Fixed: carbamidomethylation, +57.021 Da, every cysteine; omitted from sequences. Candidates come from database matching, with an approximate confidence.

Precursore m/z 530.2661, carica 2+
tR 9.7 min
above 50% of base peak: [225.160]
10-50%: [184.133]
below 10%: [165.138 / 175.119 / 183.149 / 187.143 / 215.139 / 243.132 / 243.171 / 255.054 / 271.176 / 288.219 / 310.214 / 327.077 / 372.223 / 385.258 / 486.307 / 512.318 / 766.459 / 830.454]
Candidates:
- NDGGAM[+15.9949]IPIR 90%
Modified residues: oxidation on M6
Elemental formula: C43H74N14O15S
Error: -0.2 ppm
Explained intensity: 8%
Backbone bonds with an ion: 3 of 9
Taxon: Arabidopsis thaliana
Annotated peaks:
| m/z | ion |
|---|---|
| 175.12 | y1 |
| 271.18 | y2-NH3 |
| 385.26 | y3 |
| 766.46 | y8-CH4SO |
| 830.45 | y8 |

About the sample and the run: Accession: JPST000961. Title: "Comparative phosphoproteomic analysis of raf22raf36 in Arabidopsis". The sample derives from Arabidopsis thaliana. The proteins were cleaved with trypsin. The instrument in this experiment was TripleTOF 5600.